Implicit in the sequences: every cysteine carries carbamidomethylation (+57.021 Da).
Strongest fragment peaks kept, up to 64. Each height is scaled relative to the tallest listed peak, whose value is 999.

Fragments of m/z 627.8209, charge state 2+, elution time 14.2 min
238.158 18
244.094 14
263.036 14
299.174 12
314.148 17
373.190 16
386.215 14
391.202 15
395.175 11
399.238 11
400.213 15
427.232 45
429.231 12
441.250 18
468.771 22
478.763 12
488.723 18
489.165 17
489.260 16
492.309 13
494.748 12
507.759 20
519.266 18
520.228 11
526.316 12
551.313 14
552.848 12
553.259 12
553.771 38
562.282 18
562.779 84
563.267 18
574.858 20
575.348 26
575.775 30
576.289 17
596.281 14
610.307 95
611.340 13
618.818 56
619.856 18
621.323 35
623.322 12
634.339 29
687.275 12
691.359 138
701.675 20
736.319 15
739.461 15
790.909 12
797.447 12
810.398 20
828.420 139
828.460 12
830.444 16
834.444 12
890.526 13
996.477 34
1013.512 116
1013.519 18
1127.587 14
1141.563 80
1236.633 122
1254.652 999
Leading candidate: LQGQHGPFQSR
Reliability: 0.99
Runners-up: none close
Elemental formula: C54H83N19O16 | Theoretical neutral mass: 1253.6265 Da | Share of listed intensity explained: 57% | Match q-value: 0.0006 | Precursor neutral mass: 1253.627 Da | Cleavage: one end was not made by the enzyme | Order taken from the database: Q2-G3, P7-R11
Peak assignments: 299.174 is b3, 314.148 is internal-QGQ, 373.190 is y3-NH3, 399.238 is a4, 427.232 is b4, 562.282 is y10-H2O++, 618.818 is precursor-H2O++, 634.339 is y5, 691.359 is y6, 828.420 is y7, 996.477 is y9-NH3, 1141.563 is y10, 1254.652 is precursor

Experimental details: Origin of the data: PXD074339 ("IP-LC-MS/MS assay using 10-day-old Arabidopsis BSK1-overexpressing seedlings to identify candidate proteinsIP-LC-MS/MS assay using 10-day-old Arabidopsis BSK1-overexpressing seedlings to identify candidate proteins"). Organism(s): Arabidopsis thaliana. Experimental condition: material: seedlings; time: 10 days; extract: anti-GFP immunoprecipitation. Peptides were generated by digestion with trypsin. These are CID spectra acquired on timsTOF Pro.